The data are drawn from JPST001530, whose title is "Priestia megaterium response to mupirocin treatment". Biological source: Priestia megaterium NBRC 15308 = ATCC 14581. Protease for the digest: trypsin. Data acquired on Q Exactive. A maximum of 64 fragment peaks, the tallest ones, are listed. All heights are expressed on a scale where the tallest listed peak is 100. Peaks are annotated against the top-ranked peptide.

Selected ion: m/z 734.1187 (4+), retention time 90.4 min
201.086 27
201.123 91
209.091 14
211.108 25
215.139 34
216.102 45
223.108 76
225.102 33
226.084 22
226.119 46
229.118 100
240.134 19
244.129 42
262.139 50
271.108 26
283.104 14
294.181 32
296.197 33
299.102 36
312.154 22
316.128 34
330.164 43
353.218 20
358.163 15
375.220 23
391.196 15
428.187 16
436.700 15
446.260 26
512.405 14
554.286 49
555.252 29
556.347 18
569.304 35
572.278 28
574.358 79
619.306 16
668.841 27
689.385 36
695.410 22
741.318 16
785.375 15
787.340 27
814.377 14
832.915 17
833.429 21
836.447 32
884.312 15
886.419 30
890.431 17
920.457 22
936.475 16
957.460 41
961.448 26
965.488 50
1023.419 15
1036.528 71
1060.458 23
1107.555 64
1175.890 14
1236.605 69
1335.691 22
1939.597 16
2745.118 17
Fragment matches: 244.129 = y(2)-H2O+, 262.139 = y(2)+, 312.154 = int. TVE-H2O, 316.128 = b(2)+, 330.164 = int. TVE, 375.220 = y(3)+, 391.196 = int. FDK, 428.187 = b(7)-NH3++, 436.700 = b(7)++, 446.260 = y(4)+, 554.286 = y(10)++, 555.252 = b(4)-NH3+, 556.347 = y(5)-H2O+, 572.278 = b(4)+, 574.358 = y(5)+, 689.385 = y(6)+, 741.318 = b(6)-NH3+, 832.915 = y(15)++, 836.447 = y(7)+, 965.488 = y(8)+, 1036.528 = y(9)+, 1107.555 = y(10)+, 1236.605 = y(11)+, 1335.691 = y(12)+
Interpretation: WEKQEGNQGVLTVEVEAAEFDKALDK (high)
Modifications: none | Elemental formula: C129H201N33O45 | Mass error: +0.1 ppm | Intensity explained: 43% | Protein match: Trigger factor (tig, A0A0B6AMQ8) | Protein positions: 5-30 | Protein's organism: Priestia megaterium